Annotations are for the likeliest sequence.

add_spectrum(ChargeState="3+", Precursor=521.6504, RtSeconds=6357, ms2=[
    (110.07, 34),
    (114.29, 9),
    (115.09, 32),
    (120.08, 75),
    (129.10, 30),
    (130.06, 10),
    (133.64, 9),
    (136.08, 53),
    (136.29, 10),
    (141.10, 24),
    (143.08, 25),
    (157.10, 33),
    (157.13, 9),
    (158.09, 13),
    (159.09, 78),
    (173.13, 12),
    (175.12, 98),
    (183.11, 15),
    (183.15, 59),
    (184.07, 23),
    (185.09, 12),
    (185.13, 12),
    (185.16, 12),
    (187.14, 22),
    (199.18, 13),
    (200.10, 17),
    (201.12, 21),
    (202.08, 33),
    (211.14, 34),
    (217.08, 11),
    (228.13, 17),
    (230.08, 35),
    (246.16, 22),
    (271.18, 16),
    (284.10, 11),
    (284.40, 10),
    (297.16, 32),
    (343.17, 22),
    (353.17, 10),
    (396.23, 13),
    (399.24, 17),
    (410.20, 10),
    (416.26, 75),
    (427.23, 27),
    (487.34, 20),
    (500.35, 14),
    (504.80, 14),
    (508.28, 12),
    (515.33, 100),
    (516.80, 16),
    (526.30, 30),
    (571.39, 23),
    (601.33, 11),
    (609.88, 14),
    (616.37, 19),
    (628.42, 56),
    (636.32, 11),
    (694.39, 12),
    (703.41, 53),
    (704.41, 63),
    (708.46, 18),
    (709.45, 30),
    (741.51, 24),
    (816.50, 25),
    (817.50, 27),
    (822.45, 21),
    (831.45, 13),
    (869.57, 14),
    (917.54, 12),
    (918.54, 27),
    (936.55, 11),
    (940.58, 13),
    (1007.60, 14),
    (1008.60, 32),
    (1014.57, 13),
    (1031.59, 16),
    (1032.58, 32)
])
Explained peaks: 175.12 y1 +R, 416.26 y4 +GAL, 515.33 y5 +V, 628.42 y6 +L, 741.51 y7 +L, 869.57 y8 +Q, 157.10 b2 +VG, 228.13 b3 +A, 427.23 b5 +AQ, 526.30 b6 +V, 694.39 b8 +PA, 822.45 b9 +Q, 158.09 y1-NH3, 271.18 y2-NH3, 399.24 y4-NH3, 410.20 b5-NH3, 1031.59 b11-NH3, 129.10 a2, 200.10 internal GAA, 297.16 internal PAQ, 396.23 internal AQVP
Possible identities:
- VGAAQVPAQLLVGALR 99%
PTMs: none
Chemical formula: C70H123N21O19
Matched intensity: 34%
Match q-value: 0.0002
Taxon: Homo sapiens
Precursor neutral mass: 1561.929 Da
Peptide ends: one end was not made by the enzyme
Residues whose order the peaks leave open: V1-G2, A4-Q5, P7-A8, G13-L15

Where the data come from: Sample origin: Homo sapiens. Conditions of this sample: material: urine; method: Orbitrap Exploris 480, FAIMS 3 compensation voltages, 180 min gradient. The peptides result from digestion with trypsin. The data were collected using HCD fragmentation.